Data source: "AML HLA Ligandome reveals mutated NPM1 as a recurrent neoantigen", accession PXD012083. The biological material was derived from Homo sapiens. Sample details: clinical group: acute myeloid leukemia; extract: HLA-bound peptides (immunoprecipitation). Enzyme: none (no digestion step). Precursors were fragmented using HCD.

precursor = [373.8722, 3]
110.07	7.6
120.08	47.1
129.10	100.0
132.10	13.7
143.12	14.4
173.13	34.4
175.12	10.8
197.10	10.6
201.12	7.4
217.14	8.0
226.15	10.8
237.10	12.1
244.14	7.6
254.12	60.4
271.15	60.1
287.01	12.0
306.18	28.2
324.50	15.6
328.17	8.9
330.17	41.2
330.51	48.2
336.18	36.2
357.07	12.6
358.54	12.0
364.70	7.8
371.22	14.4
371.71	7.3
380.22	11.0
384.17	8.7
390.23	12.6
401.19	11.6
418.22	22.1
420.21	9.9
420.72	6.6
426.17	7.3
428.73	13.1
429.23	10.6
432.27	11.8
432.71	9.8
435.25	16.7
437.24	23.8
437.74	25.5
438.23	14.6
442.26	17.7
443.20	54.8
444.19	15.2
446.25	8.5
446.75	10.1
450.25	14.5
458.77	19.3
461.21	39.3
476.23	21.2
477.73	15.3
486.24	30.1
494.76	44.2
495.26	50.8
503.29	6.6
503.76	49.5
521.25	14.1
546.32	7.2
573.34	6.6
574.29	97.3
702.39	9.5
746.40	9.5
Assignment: NRFKGRNDL
Match confidence: very high
Monoisotopic mass: 1118.5945 Da
Intensity explained: 40%
Cleavages seen: 7 of 8
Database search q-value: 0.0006
Protein: Argininosuccinate synthase (ASS1, P00966)
Taxon: Homo sapiens
Assignments:
110.07	7.6 unknown
120.08	47.1 immonium F
129.10	100.0 unknown
132.10	13.7 y1
143.12	14.4 unknown
173.13	34.4 unknown
175.12	10.8 unknown
197.10	10.6 unknown
201.12	7.4 unknown
217.14	8.0 unknown
226.15	10.8 unknown
237.10	12.1 unknown
244.14	7.6 unknown
254.12	60.4 b2-NH3
271.15	60.1 b2
287.01	12.0 unknown
306.18	28.2 unknown
324.50	15.6 unknown
328.17	8.9 unknown
330.17	41.2 unknown
330.51	48.2 unknown
336.18	36.2 unknown
357.07	12.6 unknown
358.54	12.0 unknown
364.70	7.8 unknown
371.22	14.4 b6-H2O(2+)
371.71	7.3 b6-NH3(2+)
380.22	11.0 b6(2+)
384.17	8.7 unknown
390.23	12.6 a3
401.19	11.6 b3-NH3
418.22	22.1 b3
420.21	9.9 unknown
420.72	6.6 unknown
426.17	7.3 unknown
428.73	13.1 b7-NH3(2+)
429.23	10.6 unknown
432.27	11.8 internal-RFK
432.71	9.8 unknown
435.25	16.7 unknown
437.24	23.8 b7(2+)
437.74	25.5 unknown
438.23	14.6 unknown
442.26	17.7 unknown
443.20	54.8 internal-GRND
444.19	15.2 unknown
446.25	8.5 unknown
446.75	10.1 unknown
450.25	14.5 unknown
458.77	19.3 unknown
461.21	39.3 unknown
476.23	21.2 unknown
477.73	15.3 unknown
486.24	30.1 b8-NH3(2+)
494.76	44.2 b8(2+)
495.26	50.8 unknown
503.29	6.6 y8(2+)
503.76	49.5 unknown
521.25	14.1 unknown
546.32	7.2 b4
573.34	6.6 unknown
574.29	97.3 y5
702.39	9.5 y6
746.40	9.5 unknown